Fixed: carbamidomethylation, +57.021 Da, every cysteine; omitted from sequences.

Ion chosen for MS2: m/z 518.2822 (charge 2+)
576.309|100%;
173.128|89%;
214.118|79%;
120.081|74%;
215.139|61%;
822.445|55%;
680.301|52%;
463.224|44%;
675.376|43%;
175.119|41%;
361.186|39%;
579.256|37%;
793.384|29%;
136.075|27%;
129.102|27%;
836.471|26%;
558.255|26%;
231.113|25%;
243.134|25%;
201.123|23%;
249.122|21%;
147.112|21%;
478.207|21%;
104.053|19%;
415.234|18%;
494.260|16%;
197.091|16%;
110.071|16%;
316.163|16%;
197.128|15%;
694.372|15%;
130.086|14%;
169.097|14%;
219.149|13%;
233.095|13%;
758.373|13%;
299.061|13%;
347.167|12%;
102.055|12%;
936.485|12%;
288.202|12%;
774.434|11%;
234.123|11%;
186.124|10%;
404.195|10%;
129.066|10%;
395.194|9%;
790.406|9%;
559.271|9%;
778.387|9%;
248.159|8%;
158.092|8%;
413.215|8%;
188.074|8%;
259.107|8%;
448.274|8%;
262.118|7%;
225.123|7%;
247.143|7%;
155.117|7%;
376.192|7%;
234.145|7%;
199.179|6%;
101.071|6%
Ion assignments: 576.309 is y5, 214.118 is b2, 120.081 is immonium F, 822.445 is y7, 463.224 is y4, 675.376 is y6, 175.119 is y1, 361.186 is b3, 197.091 is b2-NH3, 936.485 is y8, 186.124 is a2, 158.092 is y1-NH3, 376.192 is y3
Proposed peptides:
1. VNFVLSSNR (very strong, 99%)
PTMs: none; Calculated mass: 1034.5509 Da; Precursor mass error: -1.0 ppm; Matched intensity: 37%; Protein: Dual oxidase 1 (DUOX1, Q9NRD9); Order not shown by the fragments: S7-N8

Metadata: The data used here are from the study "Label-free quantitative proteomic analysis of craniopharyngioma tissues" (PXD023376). Taxonomy: Homo sapiens. Frozen tumor tissue digested with trypsin; label-free nanoLC-MS/MS on Ultimate 3000 RSLC with EASY-Spray C18 50 cm column coupled to Q Exactive Plus, data-dependent top-15 HCD acquisition. Sample details: material: tumor tissue; clinical group: papillary craniopharyngioma. The protease here was trypsin. Measured on Q Exactive Plus (HCD).